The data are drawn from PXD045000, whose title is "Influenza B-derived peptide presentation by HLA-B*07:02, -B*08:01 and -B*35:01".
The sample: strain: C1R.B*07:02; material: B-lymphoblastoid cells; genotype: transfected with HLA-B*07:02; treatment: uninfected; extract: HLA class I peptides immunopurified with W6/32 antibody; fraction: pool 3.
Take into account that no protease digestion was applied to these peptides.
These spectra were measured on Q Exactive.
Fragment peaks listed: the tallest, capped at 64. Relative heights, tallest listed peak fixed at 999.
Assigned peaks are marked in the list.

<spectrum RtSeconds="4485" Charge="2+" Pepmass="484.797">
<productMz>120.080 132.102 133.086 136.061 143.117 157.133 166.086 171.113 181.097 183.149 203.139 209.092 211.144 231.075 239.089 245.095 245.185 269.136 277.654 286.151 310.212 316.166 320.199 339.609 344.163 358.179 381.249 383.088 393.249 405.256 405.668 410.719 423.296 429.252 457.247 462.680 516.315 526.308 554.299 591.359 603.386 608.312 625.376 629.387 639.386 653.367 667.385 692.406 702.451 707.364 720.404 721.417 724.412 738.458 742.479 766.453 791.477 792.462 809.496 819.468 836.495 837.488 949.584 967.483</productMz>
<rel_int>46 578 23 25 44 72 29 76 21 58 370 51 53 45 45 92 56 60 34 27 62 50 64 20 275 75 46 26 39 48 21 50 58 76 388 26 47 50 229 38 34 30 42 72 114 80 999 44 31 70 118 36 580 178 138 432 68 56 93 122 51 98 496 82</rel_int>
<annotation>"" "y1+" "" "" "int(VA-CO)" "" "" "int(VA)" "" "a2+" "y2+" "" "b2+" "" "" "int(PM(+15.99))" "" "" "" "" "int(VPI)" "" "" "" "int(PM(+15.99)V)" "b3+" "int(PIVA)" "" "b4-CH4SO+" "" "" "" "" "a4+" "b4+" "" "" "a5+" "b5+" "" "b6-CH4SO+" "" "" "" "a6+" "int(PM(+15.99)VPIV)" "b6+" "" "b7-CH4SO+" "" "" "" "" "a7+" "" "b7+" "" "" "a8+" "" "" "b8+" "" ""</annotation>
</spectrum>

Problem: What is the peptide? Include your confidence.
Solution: {"LPM(+15.99)VPIVAL": "99%"}

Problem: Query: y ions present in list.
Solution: y1 and y2.